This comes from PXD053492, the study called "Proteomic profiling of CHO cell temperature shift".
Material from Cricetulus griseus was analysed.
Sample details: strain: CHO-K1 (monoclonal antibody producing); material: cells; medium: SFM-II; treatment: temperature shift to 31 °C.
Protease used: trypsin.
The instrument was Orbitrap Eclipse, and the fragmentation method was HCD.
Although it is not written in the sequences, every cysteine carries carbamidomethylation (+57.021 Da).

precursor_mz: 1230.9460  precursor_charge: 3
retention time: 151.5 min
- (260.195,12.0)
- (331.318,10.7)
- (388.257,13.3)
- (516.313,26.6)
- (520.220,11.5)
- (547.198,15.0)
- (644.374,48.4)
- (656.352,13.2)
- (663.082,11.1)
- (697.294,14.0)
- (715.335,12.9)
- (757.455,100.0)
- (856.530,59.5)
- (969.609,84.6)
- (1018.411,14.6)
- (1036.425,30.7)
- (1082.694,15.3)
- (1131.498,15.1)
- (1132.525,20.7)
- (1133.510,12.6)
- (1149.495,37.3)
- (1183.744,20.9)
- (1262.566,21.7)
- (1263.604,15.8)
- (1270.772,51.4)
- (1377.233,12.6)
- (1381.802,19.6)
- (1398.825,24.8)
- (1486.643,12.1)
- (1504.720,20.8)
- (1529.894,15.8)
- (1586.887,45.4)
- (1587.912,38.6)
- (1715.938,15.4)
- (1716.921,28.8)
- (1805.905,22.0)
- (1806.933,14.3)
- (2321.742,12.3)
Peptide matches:
  SSQDELNDFIIQLDEEVEGMQSTILVLQQQLK (secure)
Theoretical neutral mass: 3689.8346 Da
Intensity explained: 71%
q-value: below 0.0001
Neutral mass: 3689.816 Da
Order not fixed by the main ion series: S1-E5, L6-F9, Q12-V17, L31-K32
Matched peaks:
y(2) +LK	260.20
y(3) +Q	388.26
y(4) +Q	516.31
y(5) +Q	644.37
y(6) +L	757.46
y(7) +V	856.53
y(8) +L	969.61
y(9) +I	1082.69
y(10) +T	1183.74
y(11) +S	1270.77
y(12) +Q	1398.83
y(13) +M	1529.89
y(14) +G	1586.89
y(15) +E	1715.94
b(5)	547.20
b(9)	1036.43
b(10) +I	1149.50
b(11) +I	1262.57
y(12)-17	1381.80
b(9)-18	1018.41
b(10)-18	1131.50